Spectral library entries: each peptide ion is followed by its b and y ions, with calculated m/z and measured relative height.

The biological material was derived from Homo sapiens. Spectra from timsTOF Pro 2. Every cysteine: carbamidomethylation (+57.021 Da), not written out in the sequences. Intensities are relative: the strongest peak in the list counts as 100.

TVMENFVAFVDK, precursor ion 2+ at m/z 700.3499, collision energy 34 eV
	1298.6449:46 "y11"
	1199.5765:79 "y10"
	1068.5360:57 "y9"
	939.4935:79 "y8"
	892.4233:84 "b8"
	825.4505:100 "y7"
	722.3178:35 "b6"
	678.3821:65 "y6"
	579.3137:75 "y5"
	575.2494:34 "b5"
	508.2766:94 "y4"
	361.2082:63 "y3"
	332.1638:55 "b3"
	262.1397:70 "y2"

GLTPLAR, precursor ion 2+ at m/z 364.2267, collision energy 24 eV
	557.3406:46 "y5"
	456.2929:100 "y4"
	369.2133:32 "b4"
	359.2401:62 "y3"
	272.1605:41 "b3"

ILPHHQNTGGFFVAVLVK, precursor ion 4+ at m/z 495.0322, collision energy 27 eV
	1055.5381:39 "b10"
	998.5167:28 "b9"
	840.4475:44 "b7"
	775.5076:35 "y7"
	760.3939:53 "b14^2"
	726.4045:33 "b6"
	628.4392:36 "y6"
	529.3708:48 "y5"
	528.2727:100 "b10^2"
	499.7620:49 "b9^2"
	471.2512:36 "b8^2"
	458.3337:31 "y4"
	324.2282:44 "b3"
	246.1812:47 "y2"

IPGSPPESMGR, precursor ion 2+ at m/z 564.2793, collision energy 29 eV
	1014.4673:31 "y10"
	917.4146:100 "y9"
	860.3931:51 "y8"
	773.3610:51 "y7"
	765.3777:39 "b8"
	676.3083:22 "y6"
	579.2555:41 "y5"
	450.2129:38 "y4"
	355.1976:24 "b4"
	268.1656:44 "b3"

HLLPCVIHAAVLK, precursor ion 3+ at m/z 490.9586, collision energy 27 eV
	1107.6343:29 "y10"
	1041.5663:36 "b9"
	1010.5815:31 "y9"
	850.5509:41 "y8"
	833.4702:31 "b7"
	751.4825:24 "y7"
	720.3862:50 "b6"
	662.8815:57 "b12^2"
	638.3984:59 "y6"
	621.3177:64 "b5"
	610.8629:54 "y11^2"
	606.3395:59 "b11^2"
	556.8053:48 "b10^2"
	554.3208:46 "y10^2"
	521.2867:80 "b9^2"
	501.3395:47 "y5"
	485.7682:100 "b8^2"
	461.2871:40 "b4"
	376.2449:70 "y7^2"
	364.2343:51 "b3"
	360.6967:54 "b6^2"
	251.1503:55 "b2"